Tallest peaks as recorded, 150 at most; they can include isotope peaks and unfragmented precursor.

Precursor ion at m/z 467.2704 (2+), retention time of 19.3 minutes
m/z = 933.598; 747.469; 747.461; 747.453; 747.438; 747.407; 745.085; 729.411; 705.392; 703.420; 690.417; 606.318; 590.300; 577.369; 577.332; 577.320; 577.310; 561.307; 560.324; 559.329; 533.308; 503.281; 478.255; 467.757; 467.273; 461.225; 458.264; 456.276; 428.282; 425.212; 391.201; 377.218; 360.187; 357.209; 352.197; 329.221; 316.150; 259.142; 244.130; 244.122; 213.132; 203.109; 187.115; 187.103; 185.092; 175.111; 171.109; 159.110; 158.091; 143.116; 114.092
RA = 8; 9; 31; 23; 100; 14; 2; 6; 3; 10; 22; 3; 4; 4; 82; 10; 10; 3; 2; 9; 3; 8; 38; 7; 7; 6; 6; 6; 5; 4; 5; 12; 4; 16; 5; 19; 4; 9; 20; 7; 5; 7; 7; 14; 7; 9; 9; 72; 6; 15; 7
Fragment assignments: 158.091 -> y1-NH3, 159.110 -> a2, 244.130 -> b3, 259.142 -> y2-NH3, 329.221 -> a4, 357.209 -> b4, 360.187 -> y3-NH3, 377.218 -> y3, 456.276 -> b5, 458.264 -> prec-H2O 2+, 467.273 -> prec 2+, 478.255 -> y4, 559.329 -> y5-H2O, 577.332 -> y5, 690.417 -> y6, 729.411 -> y7-H2O, 747.438 -> y7
Peptide matches:
1. SVGIVTTTR	confident, 99%
Calculated monoisotopic mass: 932.5291 Da
Precursor error: -3.0 ppm
Cleavages seen: 5 of 8
Measured neutral mass: 932.526 Da
Stretches of unproven order: S1-V2, T7-R9

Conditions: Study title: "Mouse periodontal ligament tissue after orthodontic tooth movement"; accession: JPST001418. Material from Mus musculus was analysed. The sample: strain: C57BL/6J; material: periodontal ligament, mesial side (compression); treatment: none (contralateral control molar); time: 14 days. Digest: trypsin. Instrument | TripleTOF 5600.